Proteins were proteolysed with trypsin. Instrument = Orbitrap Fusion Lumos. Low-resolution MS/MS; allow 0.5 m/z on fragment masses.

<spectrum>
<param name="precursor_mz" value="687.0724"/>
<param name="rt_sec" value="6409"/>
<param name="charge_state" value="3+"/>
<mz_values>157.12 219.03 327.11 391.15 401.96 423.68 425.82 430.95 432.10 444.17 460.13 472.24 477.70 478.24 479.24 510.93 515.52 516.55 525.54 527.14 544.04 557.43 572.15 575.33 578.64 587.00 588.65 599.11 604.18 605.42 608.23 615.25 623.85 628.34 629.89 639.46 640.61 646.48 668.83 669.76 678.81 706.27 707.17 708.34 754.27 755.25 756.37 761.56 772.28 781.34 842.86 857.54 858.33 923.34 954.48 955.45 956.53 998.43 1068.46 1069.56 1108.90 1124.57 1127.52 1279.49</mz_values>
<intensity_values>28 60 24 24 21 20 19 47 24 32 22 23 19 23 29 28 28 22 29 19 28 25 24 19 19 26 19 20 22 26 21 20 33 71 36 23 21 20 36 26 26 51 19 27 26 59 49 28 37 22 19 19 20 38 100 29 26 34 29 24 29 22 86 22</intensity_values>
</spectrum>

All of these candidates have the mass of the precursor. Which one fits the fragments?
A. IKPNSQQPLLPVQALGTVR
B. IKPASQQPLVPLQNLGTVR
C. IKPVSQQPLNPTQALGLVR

C
b and y ions matched: 4 for A, 4 for B and 13 for C.

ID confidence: 99%
Peak labels:
954.48  y9
628.34  y6
756.37  y7
444.17  y4
955.45  y9 isotope
1068.46  y10
557.43  y5
327.11  b6++
1069.56  y10 isotope
391.15  b7++
478.24  y9++
781.34  b7
857.54  y8